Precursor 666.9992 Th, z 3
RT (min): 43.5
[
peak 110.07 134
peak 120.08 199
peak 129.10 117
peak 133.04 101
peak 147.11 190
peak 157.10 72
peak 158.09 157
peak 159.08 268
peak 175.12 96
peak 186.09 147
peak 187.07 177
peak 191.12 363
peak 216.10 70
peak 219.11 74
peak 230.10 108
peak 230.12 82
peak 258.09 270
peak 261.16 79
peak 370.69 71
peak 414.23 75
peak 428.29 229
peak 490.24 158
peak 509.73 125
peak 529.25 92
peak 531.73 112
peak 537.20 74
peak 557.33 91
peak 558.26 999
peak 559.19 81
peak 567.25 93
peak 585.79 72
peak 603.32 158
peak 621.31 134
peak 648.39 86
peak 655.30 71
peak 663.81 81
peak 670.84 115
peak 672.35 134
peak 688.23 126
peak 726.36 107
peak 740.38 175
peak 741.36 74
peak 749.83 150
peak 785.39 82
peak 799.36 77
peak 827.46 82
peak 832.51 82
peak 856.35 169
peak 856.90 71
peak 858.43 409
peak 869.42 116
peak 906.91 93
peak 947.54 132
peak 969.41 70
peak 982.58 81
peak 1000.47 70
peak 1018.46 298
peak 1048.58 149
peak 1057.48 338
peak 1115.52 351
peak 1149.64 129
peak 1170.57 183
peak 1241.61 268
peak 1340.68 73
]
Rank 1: VGLC(+57.02)TQVALGMEHLSNNR (99%)
PTMs: carbamidomethylation on C4; Matched intensity: 31%; Bond coverage: 12 of 17; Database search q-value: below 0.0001; Protein: Inactive tyrosine-protein kinase 7 (PTK7, A0AAA9SE56); Taxon: Bos taurus
Peak annotations: 110.07 H immonium | 129.10 a2 | 133.04 C(cam) immonium | 157.10 b2 | 158.09 y1-NH3 | 175.12 y1 | 370.69 y6 2+ | 490.24 y4 | 529.25 y9 2+ | 585.79 y10 2+ | 603.32 y5 | 621.31 y11 2+ | 670.84 y12 2+ | 726.36 y13-NH3 2+ | 740.38 y6 | 741.36 b7-NH3 | 785.39 y14 2+ | 856.90 y15-NH3 2+ | 869.42 y7 | 1000.47 y8 | 1057.48 y9 | 1170.57 y10 | 1241.61 y11 | 1340.68 y12
Another precursor seems to contribute: AFPC(+57.02)WDEPAIK [z=2] - 147.11 y1 | 219.11 b2 | 428.29 y4 | 557.33 y5 | 672.35 y6 | 858.43 y7 | 1018.46 y8 | 1115.52 y9

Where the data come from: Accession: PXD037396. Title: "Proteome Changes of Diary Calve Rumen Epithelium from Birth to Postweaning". Taxon: Bos taurus. Recorded for this sample: strain: Holstein; material: rumen epithelium. The peptides come from proteins digested with trypsin. The spectra come from Q Exactive HF, and fragmentation was by HCD.